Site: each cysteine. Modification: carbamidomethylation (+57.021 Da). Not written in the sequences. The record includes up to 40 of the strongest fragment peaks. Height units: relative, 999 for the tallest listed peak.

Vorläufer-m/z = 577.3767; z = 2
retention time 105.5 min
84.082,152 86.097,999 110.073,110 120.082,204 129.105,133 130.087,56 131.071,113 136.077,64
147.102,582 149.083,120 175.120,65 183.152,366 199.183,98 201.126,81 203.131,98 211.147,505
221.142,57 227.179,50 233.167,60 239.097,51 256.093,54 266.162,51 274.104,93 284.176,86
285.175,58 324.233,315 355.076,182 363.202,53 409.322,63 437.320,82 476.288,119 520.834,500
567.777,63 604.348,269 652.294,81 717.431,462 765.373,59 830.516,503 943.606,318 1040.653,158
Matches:
- IPLLLQLTSR 99%
Elemental formula: C53H96N14O14
Calculated mass: 1152.7230 Da
Mass error: +13.7 ppm
Intensity explained: 65%
Peak assignments:
84.082,152[unassigned] 86.097,999[imm L/I] 110.073,110[unassigned] 120.082,204[unassigned] 129.105,133[unassigned] 130.087,56[unassigned] 131.071,113[unassigned] 136.077,64[unassigned]
147.102,582[unassigned] 149.083,120[unassigned] 175.120,65[y1] 183.152,366[a2] 199.183,98[LL-28 internal] 201.126,81[unassigned] 203.131,98[unassigned] 211.147,505[b2]
221.142,57[unassigned] 227.179,50[LL internal] 233.167,60[unassigned] 239.097,51[unassigned] 256.093,54[unassigned] 266.162,51[unassigned] 274.104,93[unassigned] 284.176,86[unassigned]
285.175,58[unassigned] 324.233,315[b3] 355.076,182[unassigned] 363.202,53[y3] 409.322,63[a4] 437.320,82[b4] 476.288,119[y4] 520.834,500[y9^2+]
567.777,63[unassigned] 604.348,269[y5] 652.294,81[unassigned] 717.431,462[y6] 765.373,59[unassigned] 830.516,503[y7] 943.606,318[y8] 1040.653,158[y9]

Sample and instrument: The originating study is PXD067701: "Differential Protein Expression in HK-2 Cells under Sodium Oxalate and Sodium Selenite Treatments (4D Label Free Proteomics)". Taxonomy: Homo sapiens. Recorded for this sample: strain: HK-2; material: cells; treatment: sodium oxalate. The enzyme used for digestion was trypsin. Instrument used: Q Exactive. Fragmentation used: HCD.